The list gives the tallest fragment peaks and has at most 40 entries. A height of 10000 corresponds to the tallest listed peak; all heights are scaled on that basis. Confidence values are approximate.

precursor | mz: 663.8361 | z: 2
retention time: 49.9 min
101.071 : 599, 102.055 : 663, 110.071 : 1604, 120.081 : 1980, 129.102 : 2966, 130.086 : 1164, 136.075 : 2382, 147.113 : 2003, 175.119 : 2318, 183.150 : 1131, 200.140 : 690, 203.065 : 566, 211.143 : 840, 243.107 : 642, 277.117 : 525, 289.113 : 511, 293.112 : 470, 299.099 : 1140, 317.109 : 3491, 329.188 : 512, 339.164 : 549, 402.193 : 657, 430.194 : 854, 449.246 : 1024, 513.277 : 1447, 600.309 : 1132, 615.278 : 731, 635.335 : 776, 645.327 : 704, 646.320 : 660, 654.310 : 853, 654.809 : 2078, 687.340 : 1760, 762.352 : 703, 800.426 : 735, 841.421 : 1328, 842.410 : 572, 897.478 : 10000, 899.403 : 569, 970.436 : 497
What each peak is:
* 175.119 = y(1)
* 513.277 = y(5)
* 600.309 = y(6)
* 687.340 = y(7)
* 800.426 = y(8)
* 897.478 = y(9)
* 449.246 = y(9)(2+)
* 203.065 = b(2)
* 317.109 = b(3)
* 430.194 = b(4)
* 299.099 = b(3)-H2O
* 289.113 = a(3)
* 183.150 = LP-CO internal
* 211.143 = LP internal
* 339.164 = PSPG internal
Best match: DSNLPLSSPSPGR (near certain, 99%)
Formula: C55H91N17O21
Error: +0.1 ppm
Share of listed intensity explained: 51%
Cleavages seen: 8 of 12
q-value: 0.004
Protein: Epidermal growth factor receptor kinase substrate 8-like protein 3 (Eps8l3, Q91WL0)
Residues: 445-457
Species: Mus musculus
Specificity: one end was not made by the enzyme

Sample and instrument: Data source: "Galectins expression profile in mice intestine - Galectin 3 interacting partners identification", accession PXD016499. Sample from Mus musculus. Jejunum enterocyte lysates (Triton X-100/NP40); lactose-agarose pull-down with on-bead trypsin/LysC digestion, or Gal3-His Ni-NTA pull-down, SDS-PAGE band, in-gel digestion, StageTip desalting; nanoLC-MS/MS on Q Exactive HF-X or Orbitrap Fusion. Experimental condition: strain: C57BL/6; material: jejunum enterocytes. Proteins were digested with trypsin. The fragmentation method was HCD.